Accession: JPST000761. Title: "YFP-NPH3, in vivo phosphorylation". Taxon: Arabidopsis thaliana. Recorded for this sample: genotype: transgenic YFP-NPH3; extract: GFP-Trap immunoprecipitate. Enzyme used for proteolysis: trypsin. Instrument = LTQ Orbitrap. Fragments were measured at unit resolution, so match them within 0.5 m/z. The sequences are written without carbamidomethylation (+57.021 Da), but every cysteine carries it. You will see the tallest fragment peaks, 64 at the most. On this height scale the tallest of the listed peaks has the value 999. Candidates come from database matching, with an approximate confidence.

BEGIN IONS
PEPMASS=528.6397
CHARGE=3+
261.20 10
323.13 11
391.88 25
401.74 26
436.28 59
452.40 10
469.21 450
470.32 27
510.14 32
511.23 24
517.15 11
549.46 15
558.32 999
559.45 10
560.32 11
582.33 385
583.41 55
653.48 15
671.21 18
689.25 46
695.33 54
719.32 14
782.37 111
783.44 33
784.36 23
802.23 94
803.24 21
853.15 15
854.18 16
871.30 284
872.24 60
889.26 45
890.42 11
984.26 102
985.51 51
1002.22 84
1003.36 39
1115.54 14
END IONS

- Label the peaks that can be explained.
  469.21  y4
582.33  y5 +I
695.33  y6 +I
782.37  y7 +S
391.88  y7^2
689.25  b6
802.23  b7 +I
401.74  b7^2
889.26  b8 +S
1115.54  b10 +II
558.32  b10^2
871.30  b8-H2O
436.28  b8-H2O^2
470.32  y4 iso1
583.41  y5 iso1
783.44  y7 iso1
803.24  b7 iso1
872.24  b8-H2O iso1
890.42  b8 iso1

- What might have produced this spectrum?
  M[Oxidation]IVESLISIIPPQK
ID confidence: very strong
Also possible: none found